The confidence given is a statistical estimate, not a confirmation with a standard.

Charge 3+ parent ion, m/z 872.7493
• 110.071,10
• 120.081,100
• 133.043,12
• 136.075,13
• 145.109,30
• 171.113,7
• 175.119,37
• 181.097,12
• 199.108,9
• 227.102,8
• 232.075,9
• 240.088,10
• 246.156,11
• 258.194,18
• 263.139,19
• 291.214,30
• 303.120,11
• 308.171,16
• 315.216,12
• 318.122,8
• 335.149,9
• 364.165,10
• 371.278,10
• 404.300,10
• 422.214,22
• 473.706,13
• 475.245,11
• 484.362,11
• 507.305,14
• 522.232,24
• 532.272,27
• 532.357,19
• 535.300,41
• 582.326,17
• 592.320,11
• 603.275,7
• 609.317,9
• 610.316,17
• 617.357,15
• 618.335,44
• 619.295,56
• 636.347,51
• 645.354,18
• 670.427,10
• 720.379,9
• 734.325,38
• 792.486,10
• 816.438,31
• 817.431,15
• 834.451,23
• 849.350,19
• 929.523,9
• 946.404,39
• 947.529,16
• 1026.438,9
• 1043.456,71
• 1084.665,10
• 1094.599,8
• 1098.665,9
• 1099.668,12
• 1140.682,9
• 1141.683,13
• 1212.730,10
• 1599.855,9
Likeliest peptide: (+144.10)-YNLTPTIFFC(+57.02)ATPPDDGNLC(+57.02)R, 0.99
Modifications: an iTRAQ 4-plex tag on the N-terminus, carbamidomethylation on C10 and carbamidomethylation on C20; Monoisotopic mass: 2615.2270 Da; Mass error: -0.4 ppm; Matched intensity: 64%; Backbone bonds with an ion: 14 of 20; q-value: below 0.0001; Protein match: Sorbitol dehydrogenase (Sord, Q64442); Taxon: Mus musculus; Order taken from the database: P5-T6, F9-T12, G17-L19
Fragment annotation: 120.081 Imm-F, 133.043 Imm-C(cam), 136.075 Imm-Y, 145.109 intact tag, 171.113 int(TP-CO), 175.119 y1, 181.097 int(TP-H2O), 199.108 int(TP), 232.075 int(C(+57.02)A), 308.171 b1, 318.122 y2-NH3, 335.149 y2, 422.214 b2, 473.706 y8^2+, 507.305 a3, 522.232 y9^2+, 535.300 b3, 618.335 b4-H2O, 619.295 y5, 636.347 b4, 734.325 y6, 816.438 b6-H2O, 834.451 b6, 849.350 y7, 929.523 b7-H2O, 946.404 y8, 947.529 b7, 1026.438 y9-NH3, 1043.456 y9, 1094.599 b8

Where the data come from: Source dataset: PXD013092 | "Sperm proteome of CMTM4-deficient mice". The sample originates from Mus musculus. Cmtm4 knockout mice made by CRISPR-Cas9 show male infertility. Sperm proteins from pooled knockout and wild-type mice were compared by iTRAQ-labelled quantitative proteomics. Proteins were proteolysed with trypsin. Spectra were acquired on Q Exactive.